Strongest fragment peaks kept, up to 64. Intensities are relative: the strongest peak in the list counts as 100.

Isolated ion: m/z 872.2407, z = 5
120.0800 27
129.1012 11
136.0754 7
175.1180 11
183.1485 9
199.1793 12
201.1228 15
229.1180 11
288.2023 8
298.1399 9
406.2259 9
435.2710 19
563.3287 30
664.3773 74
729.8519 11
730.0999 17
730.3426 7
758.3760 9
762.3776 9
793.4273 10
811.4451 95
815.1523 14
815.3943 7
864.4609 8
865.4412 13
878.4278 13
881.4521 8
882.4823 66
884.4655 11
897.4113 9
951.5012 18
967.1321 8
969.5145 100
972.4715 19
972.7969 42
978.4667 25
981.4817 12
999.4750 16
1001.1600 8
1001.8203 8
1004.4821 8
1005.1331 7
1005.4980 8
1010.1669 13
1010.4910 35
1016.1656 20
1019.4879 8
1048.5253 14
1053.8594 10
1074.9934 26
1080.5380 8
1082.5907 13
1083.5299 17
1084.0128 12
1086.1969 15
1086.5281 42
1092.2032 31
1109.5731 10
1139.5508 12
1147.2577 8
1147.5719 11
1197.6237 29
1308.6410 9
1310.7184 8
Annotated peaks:
- 120.0800: imm(F)
- 136.0754: imm(Y)
- 175.1180: y_1
- 201.1228: IS internal
- 229.1180: ID internal
- 288.2023: y_2
- 406.2259: y_6²⁺
- 435.2710: y_3
- 563.3287: y_4
- 664.3773: y_5
- 793.4273: y_6-H2O
- 811.4451: y_6
- 878.4278: b_23³⁺
- 882.4823: y_7
- 951.5012: y_8-H2O
- 969.5145: y_8
- 1074.9934: b_19-H2O²⁺
- 1082.5907: y_9
- 1197.6237: y_10
- 1308.6410: b_23-NH3²⁺
- 1310.7184: y_11
Sequence: QDGSYTYHSTN(+0.98)KDNKAELIKPIQN(+0.98)GEIIDISAFTQFLR
Est. probability: 0.25
Close rivals: QDGSYTYHSTNKDN(+0.98)KAELIKPIQN(+0.98)GEIIDISAFTQFLR (0.20); QDGSYTYHSTN(+0.98)KDNKAELIKPIQNGEIIDISAFTQFLR via the M+1 peak (0.15); QDGSYTYHSTNKDNKAELIKPIQ(+0.98)N(+0.98)GEIIDISAFTQFLR (0.05)

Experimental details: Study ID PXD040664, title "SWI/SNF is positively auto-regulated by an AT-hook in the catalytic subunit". The sample was taken from Saccharomyces cerevisiae. Recorded for this sample: material: purified SWI/SNF complex bound to nucleosomes; treatment: BS3 crosslinking; dose: 115 uM BS3; time: 2 h crosslinking. The proteins had been digested by trypsin. Spectra from LTQ Orbitrap Elite, fragmentation method HCD.